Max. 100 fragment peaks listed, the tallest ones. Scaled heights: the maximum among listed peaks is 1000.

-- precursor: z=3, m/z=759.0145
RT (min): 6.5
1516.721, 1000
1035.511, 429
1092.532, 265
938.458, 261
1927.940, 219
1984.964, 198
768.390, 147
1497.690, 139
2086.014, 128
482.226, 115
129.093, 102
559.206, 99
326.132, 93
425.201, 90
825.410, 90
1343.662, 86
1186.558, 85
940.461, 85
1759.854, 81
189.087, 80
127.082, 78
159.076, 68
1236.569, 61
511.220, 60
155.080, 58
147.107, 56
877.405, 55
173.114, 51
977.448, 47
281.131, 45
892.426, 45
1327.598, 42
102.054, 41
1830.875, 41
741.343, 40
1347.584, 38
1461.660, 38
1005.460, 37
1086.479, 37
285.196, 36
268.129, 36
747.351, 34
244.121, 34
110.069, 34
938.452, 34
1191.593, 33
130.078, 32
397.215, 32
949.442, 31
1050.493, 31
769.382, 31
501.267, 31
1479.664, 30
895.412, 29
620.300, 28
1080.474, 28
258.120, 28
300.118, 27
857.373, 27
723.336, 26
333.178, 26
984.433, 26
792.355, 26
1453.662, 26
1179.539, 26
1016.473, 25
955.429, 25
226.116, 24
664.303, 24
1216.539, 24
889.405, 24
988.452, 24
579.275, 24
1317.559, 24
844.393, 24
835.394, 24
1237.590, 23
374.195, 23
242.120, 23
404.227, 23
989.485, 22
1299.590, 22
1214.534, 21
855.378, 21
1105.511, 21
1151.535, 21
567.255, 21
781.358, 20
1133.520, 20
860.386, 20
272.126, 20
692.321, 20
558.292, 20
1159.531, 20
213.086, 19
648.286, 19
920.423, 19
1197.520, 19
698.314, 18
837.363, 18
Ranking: unassigned

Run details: The protease used was trypsin.